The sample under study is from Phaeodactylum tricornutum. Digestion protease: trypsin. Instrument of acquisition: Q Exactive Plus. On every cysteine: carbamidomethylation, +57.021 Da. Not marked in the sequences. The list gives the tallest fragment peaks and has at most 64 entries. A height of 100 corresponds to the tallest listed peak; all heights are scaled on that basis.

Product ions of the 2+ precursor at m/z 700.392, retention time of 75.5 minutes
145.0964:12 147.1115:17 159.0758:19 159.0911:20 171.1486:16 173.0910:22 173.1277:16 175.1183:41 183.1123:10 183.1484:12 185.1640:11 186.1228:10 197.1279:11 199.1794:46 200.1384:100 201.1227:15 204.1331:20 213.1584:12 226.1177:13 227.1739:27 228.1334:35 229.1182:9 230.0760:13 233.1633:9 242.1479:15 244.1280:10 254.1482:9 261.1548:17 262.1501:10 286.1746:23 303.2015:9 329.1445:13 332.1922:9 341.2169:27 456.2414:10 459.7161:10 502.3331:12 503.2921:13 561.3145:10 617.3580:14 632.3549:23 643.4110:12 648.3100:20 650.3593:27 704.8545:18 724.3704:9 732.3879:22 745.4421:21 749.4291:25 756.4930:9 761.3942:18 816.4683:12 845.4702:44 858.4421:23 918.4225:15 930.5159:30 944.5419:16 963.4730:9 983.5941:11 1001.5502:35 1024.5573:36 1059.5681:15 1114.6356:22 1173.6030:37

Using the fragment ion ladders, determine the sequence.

The precursor m/z of 700.392 at charge 2+ translates to a neutral mass of 1398.769 Da.

Here is the y series, read from the C-terminus and starting from water plus a proton (19.018):
y1 175.1183: +156.1005 = R
y 502.3331: +327.2148 = an unassigned stretch
y 617.3580: +115.0249 = D
y 732.3879: +115.0299 = D
y 845.4702: +113.0823 = L/I
y 944.5419: +99.0717 = V
y 1059.5681: +115.0262 = D
y 1173.6030: +114.0349 = N
The last y ion falls 226.17 short of MH+, which corresponds to maybe L/I + L/I

For the b series, read from the N-terminus and start from a proton (1.007):
b2 227.1739: +226.1666 = maybe L/I + L/I
b3 341.2169: +114.0430 = N
b4 456.2414: +115.0245 = D

Combined: [gap 226.1666]NDVLDD[gap 327.2148]R. These steps give only the mass of each gap. I and L are not distinguished.

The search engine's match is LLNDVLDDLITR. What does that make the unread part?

226.1666 = LL (calculated 226.168)
327.2148 = LIT (calculated 327.216)
The peptide's calculated mass is 1398.772 Da.

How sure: 99%
Identified fragments:
  175.12 y(1) +R
  502.33 y(4) +LIT
  617.36 y(5) +D
  732.39 y(6) +D
  845.47 y(7) +L
  944.54 y(8) +V
  1059.57 y(9) +D
  1173.60 y(10) +N
  227.17 b(2) +LL
  341.22 b(3) +N
  456.24 b(4) +D
  199.18 a(2)
  329.14 internal NDV